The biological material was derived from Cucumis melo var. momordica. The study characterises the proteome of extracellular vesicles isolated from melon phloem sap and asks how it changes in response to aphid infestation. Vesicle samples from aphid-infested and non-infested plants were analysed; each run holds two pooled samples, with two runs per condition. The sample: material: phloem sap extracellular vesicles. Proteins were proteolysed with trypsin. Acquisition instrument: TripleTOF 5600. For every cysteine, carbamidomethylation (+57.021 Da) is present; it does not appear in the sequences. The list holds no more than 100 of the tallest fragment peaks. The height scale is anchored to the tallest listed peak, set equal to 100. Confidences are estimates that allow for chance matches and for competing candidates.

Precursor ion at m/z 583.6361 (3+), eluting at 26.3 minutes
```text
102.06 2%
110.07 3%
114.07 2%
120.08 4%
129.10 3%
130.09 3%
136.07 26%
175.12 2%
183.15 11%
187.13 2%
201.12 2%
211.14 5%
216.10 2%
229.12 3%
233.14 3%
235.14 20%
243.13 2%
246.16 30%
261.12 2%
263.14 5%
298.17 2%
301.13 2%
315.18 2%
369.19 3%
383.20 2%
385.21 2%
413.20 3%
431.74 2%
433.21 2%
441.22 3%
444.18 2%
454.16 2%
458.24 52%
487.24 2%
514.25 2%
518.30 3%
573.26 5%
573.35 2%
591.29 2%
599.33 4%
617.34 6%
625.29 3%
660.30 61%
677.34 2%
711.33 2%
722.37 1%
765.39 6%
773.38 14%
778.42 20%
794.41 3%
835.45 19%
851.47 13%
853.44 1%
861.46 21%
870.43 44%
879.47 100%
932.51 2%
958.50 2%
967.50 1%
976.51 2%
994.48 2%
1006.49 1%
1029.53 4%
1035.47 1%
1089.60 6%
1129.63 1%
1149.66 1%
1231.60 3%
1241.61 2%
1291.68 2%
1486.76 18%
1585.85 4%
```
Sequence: YVVRPYTPISDPDAR, probability 0.99
PTMs: none
Chemical formula: C79H121N21O24
Bond coverage: 11 of 14
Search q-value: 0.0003
Protein: NADH-cytochrome b5 reductase (E5676_scaffold285G00120, A0A5A7V0C8)
Protein's organism: Cucumis melo
Observed mass: 1747.886 Da
Labelled peaks:
175.12: y1
246.16: y2
458.24: y4
573.26: y5
660.30: y6
773.38: y7
870.43: y8
1231.60: y11
1486.76: y13
1585.85: y14
263.14: b2
518.30: b4
778.42: b6
879.47: b7
976.51: b8
1089.60: b9
1291.68: b11
861.46: b7-18
958.50: b8-18
235.14: a2
851.47: a7
183.15: int(PI-28)
211.14: int(PI)
261.12: int(PY)
298.17: int(PIS)
413.20: int(PISD)
136.07: Y immonium